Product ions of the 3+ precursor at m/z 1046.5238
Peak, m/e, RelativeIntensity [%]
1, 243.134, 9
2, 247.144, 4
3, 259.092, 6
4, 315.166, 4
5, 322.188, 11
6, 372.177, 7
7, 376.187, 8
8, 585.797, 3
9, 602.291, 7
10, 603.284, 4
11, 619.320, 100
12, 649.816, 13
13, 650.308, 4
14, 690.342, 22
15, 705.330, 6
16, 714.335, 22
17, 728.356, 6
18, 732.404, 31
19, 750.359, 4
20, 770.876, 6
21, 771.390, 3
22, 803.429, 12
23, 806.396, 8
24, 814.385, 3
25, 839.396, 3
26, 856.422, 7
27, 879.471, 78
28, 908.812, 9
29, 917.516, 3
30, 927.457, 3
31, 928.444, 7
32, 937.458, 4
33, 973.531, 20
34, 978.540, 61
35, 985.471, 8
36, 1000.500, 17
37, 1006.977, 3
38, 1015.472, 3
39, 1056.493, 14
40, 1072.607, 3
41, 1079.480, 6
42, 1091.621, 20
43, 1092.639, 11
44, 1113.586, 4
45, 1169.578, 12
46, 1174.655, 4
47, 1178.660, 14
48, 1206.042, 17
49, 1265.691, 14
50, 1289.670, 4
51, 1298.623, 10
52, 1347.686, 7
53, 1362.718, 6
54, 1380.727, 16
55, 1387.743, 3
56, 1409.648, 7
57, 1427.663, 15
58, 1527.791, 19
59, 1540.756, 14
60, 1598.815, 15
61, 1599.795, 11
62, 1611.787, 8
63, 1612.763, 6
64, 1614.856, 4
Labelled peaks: 243.134: int EL | 247.144: int VF | 259.092: int EE | 322.188: y2 | 372.177: int ELE | 602.291: y5-NH3 | 619.320: y5 | 705.330: b14-NH3(2+) | 732.404: y6 | 879.471: y7 | 928.444: b18-NH3(2+) | 978.540: y8 | 1015.472: b20-NH3(2+) | 1091.621: y9 | 1178.660: y10 | 1265.691: y11 | 1362.718: y12-H2O | 1380.727: y12 | 1409.648: b14-NH3 | 1527.791: y13 | 1598.815: y14
Best hit: AIGNKGADQAELEEIAFDSSLVFIPAEFR
Confidence: fairly confident
Other possibilities: -
Mods: none; Elemental formula: C141H217N35O46; Calculated monoisotopic mass: 3136.5717 Da; Error: -7.0 ppm; Bond coverage: 11 of 28; Source protein: Collagen alpha-3(VI) chain (COL6A3, P12111); Position in protein: 581-609; Organism: Homo sapiens; Precursor neutral mass: 3136.550 Da

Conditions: The sample material stems from Homo sapiens. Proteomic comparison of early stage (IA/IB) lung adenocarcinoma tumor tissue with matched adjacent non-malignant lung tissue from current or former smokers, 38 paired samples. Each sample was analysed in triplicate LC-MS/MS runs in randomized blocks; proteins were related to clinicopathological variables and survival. Experimental condition: material: lung tissue; clinical group: adjacent non-malignant lung tissue; method: nanoLC-MS/MS, Q Exactive Plus, data-dependent, label-free. MS2 fragmentation method: HCD.